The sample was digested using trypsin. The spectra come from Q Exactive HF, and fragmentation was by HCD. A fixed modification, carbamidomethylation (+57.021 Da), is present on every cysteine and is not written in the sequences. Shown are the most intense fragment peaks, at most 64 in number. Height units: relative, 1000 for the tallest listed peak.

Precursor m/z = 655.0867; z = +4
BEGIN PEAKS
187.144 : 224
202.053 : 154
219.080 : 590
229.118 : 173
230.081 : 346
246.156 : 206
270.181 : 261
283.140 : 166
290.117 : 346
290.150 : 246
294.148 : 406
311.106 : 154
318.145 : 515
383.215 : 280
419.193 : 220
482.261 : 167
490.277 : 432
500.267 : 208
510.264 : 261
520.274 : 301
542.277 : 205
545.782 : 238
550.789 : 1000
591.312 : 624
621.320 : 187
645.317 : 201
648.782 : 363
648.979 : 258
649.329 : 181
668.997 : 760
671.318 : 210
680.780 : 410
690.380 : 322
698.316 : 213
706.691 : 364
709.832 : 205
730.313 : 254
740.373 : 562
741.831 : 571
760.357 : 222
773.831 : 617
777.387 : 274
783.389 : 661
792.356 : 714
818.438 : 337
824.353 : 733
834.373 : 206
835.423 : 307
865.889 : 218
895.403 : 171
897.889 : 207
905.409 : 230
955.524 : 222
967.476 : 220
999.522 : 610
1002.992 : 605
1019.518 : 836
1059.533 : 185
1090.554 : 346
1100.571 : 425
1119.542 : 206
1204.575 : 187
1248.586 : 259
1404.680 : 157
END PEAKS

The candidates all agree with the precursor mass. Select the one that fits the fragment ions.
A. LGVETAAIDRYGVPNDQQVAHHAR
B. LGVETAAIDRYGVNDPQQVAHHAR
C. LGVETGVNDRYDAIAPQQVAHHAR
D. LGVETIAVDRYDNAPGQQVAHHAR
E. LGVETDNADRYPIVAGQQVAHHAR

Result: D, LGVETIAVDRYDNAPGQQVAHHAR. Matched ions (b and y): 13 for A, 13 for B, 14 for C, 19 for D and 13 for E.

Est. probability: 0.99
Fragment matches: y10^2+ at 550.789, y18^3+ at 668.997, y21^3+ at 783.389, y5 at 591.312, y18^2+ at 1002.992, y20^3+ at 740.373, y10 at 1100.571, y19^3+ at 706.691, y7 at 818.438, y6 at 690.380, y23^3+ at 835.423, y4 at 520.274, y3 at 383.215, int(PGQQV) at 510.264, b3 at 270.181, y17^2+ at 967.476, b5 at 500.267, y2 at 246.156, y10-NH3^2+ at 542.277, y17^3+ at 645.317, y19^2+ at 1059.533, b5-H2O at 482.261, int(NAP) at 283.140